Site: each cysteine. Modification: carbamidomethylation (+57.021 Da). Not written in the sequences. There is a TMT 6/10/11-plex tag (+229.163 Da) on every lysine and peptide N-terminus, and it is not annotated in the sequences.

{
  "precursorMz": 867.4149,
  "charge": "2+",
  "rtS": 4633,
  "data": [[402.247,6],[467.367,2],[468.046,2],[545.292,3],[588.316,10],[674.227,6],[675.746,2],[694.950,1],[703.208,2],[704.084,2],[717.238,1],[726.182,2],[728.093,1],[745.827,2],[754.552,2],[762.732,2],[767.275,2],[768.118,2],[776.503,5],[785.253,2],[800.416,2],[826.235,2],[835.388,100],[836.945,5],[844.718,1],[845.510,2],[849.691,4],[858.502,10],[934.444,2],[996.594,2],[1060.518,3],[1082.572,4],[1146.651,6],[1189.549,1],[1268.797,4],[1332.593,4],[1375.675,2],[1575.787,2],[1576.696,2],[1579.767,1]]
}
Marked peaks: 402.247 y3, 588.316 y5, 1060.518 y9, 1189.549 y10, 545.292 b3, 1332.593 b10
Putative peptide: EGEEPLM[Oxidation]DADNLR, probability 0.90
PTMs: oxidation on M7 | Protein: Apoptosis inhibitory 5 (PAPYR_4400, A0ABQ8UMG6) | Taxon: Paratrimastix pyriformis | Order not fixed by the main ion series: E1-E3, P5-D8, A9-D10, N11-R13

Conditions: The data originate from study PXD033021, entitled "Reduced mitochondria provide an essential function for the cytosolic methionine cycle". The sample under study is from Paratrimastix pyriformis. The study maps the subcellular proteome of the free-living anaerobic flagellate Paratrimastix pyriformis, which has reduced mitochondria, using LOPIT. Differential centrifugation fractions were TMT-labelled, pooled into one multiplex and split into high-pH reversed-phase fractions, to assign proteins to organelles including those of one-carbon folate metabolism. Experimental condition: material: cells; tmt channels: differential centrifugation subcellular fractions (LOPIT). The protein sample was treated with trypsin for digestion. These are CID spectra acquired on Orbitrap Fusion.